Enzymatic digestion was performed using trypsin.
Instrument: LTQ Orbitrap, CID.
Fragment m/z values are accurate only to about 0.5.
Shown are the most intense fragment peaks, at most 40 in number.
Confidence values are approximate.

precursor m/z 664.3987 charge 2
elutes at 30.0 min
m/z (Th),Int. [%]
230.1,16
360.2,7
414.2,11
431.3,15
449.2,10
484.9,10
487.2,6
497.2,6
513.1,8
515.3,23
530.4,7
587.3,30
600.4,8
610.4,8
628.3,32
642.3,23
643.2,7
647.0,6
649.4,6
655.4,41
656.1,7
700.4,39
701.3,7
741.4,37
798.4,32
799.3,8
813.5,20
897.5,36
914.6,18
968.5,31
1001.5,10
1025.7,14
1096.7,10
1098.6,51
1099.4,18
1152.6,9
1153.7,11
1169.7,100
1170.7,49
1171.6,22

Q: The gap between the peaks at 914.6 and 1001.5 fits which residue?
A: The peaks are 86.9 apart, matching serine (S) with residue mass 87.0.

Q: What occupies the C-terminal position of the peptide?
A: Arginine, i.e. R.

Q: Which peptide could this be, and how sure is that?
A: [+229.1629]-PSTIIGVAGAGR
Match confidence: 99%
Runners-up: none close

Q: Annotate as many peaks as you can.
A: y4 = 360.2, y5 = 431.3, y6 = 530.4, y7 = 587.3, y8 = 700.4, y9 = 813.5, y10 = 914.6, y11 = 1001.5, b2 = 414.2, b3 = 515.3, b4 = 628.3, b5 = 741.4, b6 = 798.4, b7 = 897.5, b8 = 968.5, b9 = 1025.7, b10 = 1096.7, b11 = 1153.7, y6-NH3 = 513.1, b3-H2O = 497.2, b4-H2O = 610.4, a3 = 487.2, a4 = 600.4, precursor-H2O^2 = 655.4, precursor-NH3^2 = 656.1, y8 M+1 = 701.3, b6 M+1 = 799.3

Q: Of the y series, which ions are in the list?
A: y4, y5, y6, y7, y8, y9, y10 and y11.

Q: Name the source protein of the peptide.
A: NAD-dependent malic enzyme, mitochondrial (ME2, P23368), residues 386 to 397.